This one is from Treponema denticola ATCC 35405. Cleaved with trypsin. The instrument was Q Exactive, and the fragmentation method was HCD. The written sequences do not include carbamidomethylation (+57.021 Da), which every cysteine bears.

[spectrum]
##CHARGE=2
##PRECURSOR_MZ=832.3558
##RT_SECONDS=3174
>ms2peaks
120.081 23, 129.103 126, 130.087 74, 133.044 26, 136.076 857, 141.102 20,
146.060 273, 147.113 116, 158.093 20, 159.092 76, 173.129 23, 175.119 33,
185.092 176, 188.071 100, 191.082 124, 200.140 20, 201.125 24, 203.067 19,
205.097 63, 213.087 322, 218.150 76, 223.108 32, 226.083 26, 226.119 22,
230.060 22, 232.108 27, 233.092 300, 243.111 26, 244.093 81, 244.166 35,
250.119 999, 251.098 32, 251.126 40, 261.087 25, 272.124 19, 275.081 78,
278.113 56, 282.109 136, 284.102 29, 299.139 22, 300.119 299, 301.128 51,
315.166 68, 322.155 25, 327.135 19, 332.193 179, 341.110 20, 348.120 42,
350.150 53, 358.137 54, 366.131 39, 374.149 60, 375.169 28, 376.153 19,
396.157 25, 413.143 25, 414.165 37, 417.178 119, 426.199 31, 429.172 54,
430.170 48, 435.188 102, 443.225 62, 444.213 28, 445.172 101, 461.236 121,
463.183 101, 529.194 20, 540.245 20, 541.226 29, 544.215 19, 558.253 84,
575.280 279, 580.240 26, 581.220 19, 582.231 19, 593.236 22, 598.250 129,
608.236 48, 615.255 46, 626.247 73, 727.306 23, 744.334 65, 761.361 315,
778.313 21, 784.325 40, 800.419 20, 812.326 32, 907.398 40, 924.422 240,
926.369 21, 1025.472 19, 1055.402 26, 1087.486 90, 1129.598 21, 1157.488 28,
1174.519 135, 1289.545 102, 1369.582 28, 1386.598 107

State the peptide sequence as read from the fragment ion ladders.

The precursor ion at m/z 832.3558 carries charge 2+, so its neutral mass is 1662.697 Da.

Series: y; read from: C-terminus; start: water plus a proton (19.018):
y1 147.113: +128.095 = K
y2 218.150: +71.037 = A
y3 332.193: +114.043 = N
y4 461.236: +129.043 = E
y5 575.280: +114.044 = N
y6 761.361: +186.081 = W
y7 924.422: +163.061 = Y
y8 1087.486: +163.064 = Y
y9 1174.519: +87.033 = S
y10 1289.545: +115.026 = D
y11 1386.598: +97.053 = P
Intact peptide (MH+) less the final y ion: 277.11 = a gap consistent with N + Y

Beginning at a proton (1.007), read the b ions from the N-terminus:
b2 278.113: +277.106 = a gap consistent with N + Y
b3 375.169: +97.056 = P

Putting the steps together: (277.106 Da)PDSYYWNENAK. This is not a full sequence.

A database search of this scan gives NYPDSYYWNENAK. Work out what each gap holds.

277.106 Da is NY, whose residues add up to 277.106.
Whole peptide: calculated 1662.695 Da, measured 1662.697.

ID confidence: 0.99
Fragment matches: {"y1-H2O": 129.10, "y1-NH3": 130.09, "Imm-Y": 136.08, "y1": 147.11, "Imm-W": 159.09, "int. PD-CO": 185.09, "y2-H2O": 200.14, "y2-NH3": 201.13, "int. DS": 203.07, "int. PD": 213.09, "y2": 218.15, "int. NE-H2O": 226.08, "int. NE": 244.09, "a2": 250.12, "b2-NH3": 261.09, "b2": 278.11, "int. PDS-H2O": 282.11, "int. YY-CO": 299.14, "int. PDS": 300.12, "int. WN": 301.13, "y3-NH3": 315.17, "int. YW-CO": 322.16, "int. YY": 327.14, "y3": 332.19, "int. DSY-H2O": 348.12, "int. YW": 350.15, "b3-NH3": 358.14, "int. DSY": 366.13, "b3": 375.17, "int. YPD": 376.15, "int. SYY-H2O": 396.16, "int. SYY": 414.17, "int. NENA": 429.17, "int. WNE": 430.17, "y4-H2O": 443.23, "y4-NH3": 444.21, "y4": 461.24, "int. YPDS": 463.18, "int. DSYY": 529.19, "int. WNEN": 544.22, "y5-NH3": 558.25, "y5": 575.28, "int. YWNE": 593.24, "int. PDSYY": 626.25, "y6-NH3": 744.33, "y6": 761.36, "int. PDSYYW": 812.33, "y7-NH3": 907.40, "y7": 924.42, "y8": 1087.49, "y9-NH3": 1157.49, "y9": 1174.52, "y10": 1289.55, "y11-NH3": 1369.58, "y11": 1386.60}